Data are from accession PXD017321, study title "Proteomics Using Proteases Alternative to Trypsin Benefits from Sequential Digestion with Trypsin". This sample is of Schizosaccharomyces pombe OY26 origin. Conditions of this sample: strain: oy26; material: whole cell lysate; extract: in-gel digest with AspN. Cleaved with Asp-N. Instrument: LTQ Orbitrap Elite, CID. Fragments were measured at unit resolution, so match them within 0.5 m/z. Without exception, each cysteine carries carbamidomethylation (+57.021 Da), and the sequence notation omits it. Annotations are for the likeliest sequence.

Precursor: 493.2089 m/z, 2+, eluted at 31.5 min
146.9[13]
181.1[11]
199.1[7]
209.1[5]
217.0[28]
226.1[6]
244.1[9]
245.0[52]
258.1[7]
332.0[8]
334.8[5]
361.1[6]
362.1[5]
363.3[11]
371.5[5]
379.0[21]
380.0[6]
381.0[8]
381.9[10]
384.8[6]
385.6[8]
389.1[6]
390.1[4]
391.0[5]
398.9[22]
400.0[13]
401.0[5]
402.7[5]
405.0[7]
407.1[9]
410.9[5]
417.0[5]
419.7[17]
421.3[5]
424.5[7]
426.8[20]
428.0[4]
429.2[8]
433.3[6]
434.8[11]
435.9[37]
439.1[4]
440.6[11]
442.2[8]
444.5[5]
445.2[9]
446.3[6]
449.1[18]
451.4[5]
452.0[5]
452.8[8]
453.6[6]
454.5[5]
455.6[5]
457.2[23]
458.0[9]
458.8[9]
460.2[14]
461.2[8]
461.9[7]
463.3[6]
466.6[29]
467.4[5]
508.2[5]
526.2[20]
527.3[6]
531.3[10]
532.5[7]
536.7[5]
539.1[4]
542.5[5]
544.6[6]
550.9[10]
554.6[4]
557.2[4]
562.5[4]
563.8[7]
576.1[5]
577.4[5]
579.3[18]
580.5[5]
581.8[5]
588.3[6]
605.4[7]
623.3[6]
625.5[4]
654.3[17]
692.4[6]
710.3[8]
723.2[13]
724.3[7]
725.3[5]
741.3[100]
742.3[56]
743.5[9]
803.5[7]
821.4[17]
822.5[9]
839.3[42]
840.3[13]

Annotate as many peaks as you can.
146.9: y1 +Q
526.2: y4 +YSE
654.3: y5 +K
741.3: y6 +S
435.9: y7++ +E
245.0: b2 +DE
332.0: b3 +S
460.2: b4 +K
623.3: b5 +Y
710.3: b6 +S
839.3: b7 +E
258.1: y2-H2O
508.2: y4-H2O
442.2: b4-H2O
217.0: a2
527.3: y4 13C
742.3: y6 13C
840.3: b7 13C

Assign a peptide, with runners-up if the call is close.
1) DESKYSEQ (99%)

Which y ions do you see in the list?
y1, y4, y5, y6 and y7.